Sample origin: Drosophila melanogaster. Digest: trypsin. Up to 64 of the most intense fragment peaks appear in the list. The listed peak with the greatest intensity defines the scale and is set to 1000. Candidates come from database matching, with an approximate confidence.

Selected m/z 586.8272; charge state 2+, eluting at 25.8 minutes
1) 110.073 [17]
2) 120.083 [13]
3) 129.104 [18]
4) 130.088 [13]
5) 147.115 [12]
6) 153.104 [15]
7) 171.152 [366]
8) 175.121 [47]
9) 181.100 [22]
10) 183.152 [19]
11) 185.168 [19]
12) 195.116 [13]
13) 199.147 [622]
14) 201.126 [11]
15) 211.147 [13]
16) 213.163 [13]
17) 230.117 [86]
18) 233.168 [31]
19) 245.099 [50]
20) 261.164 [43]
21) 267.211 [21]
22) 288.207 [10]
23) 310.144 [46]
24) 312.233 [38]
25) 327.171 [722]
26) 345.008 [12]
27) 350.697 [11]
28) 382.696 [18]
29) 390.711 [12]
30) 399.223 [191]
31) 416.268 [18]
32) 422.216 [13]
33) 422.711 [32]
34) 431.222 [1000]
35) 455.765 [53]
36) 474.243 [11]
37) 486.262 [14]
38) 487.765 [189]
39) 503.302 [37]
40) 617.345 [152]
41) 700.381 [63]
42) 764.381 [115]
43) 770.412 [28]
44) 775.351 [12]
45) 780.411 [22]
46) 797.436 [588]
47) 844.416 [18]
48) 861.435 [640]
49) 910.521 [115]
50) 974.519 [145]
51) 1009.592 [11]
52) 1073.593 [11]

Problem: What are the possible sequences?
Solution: VVLPM(ox)NSQIR (0.99)

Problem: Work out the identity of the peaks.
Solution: 171.152 (a2); 175.121 (y1); 183.152 (internal-LP-CO); 185.168 (internal-VL-CO); 199.147 (b2); 211.147 (internal-LP); 213.163 (internal-VL); 245.099 (internal-PM(ox)); 288.207 (y2); 312.233 (b3); 350.697 (y6-CH4SO++); 382.696 (y6++); 399.223 (y7-CH4SO++); 416.268 (y3); 422.216 (y7-H2O++); 422.711 (y7-NH3++); 431.222 (y7++); 455.765 (y8-CH4SO++); 487.765 (y8++); 503.302 (y4); 617.345 (y5); 700.381 (y6-CH4SO); 764.381 (y6); 797.436 (y7-CH4SO); 844.416 (y7-NH3); 861.435 (y7); 910.521 (y8-CH4SO); 974.519 (y8); 1009.592 (y9-CH4SO); 1073.593 (y9)

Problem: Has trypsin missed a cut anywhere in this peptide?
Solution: Count: 0.

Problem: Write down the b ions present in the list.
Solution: b2 and b3.

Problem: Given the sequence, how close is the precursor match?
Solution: With a calculated m/z of 586.8264, the error comes to +1.3 ppm.